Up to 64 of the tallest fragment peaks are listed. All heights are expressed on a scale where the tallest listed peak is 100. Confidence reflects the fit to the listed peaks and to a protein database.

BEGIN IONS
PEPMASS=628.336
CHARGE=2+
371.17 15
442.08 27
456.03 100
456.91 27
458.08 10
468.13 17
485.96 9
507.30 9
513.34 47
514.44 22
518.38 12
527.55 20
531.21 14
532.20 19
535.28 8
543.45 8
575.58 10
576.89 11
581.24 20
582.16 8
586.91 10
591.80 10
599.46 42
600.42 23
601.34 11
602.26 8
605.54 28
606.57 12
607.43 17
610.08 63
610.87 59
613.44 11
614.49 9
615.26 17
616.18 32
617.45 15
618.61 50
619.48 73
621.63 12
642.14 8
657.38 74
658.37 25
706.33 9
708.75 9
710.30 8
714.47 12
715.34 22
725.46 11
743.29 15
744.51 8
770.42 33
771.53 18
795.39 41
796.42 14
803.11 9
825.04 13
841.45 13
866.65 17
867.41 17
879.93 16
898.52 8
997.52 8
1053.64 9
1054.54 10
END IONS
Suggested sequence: EVEGALGSPLQR
Match probability: 99%
Mods: none; Molecular formula: C53H90N16O19; Bonds covered: 5 of 11; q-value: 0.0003; From protein: guanylate kinase (KP509_13G073700, A0A8T2TJX9); Residues: 133-144; Species: Ceratopteris richardii; Observed mass: 1254.657 Da
Fragment ions: 468.13: b5-H2O | 513.34: y4 | 514.44: y4 isotope | 581.24: b6-H2O | 582.16: b6-H2O isotope | 599.46: b6 | 619.48: precursor-H2O(2+) | 657.38: y6 | 658.37: y6 isotope | 725.46: b8-H2O | 743.29: b8 | 770.42: y7 | 771.53: y7 isotope | 841.45: y8 | 898.52: y9

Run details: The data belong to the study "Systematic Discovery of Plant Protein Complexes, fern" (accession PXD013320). Species sampled: Ceratopteris richardii. Digested with trypsin. Acquisition instrument: Orbitrap Fusion. Fragments were measured at unit resolution, so match them within 0.5 m/z.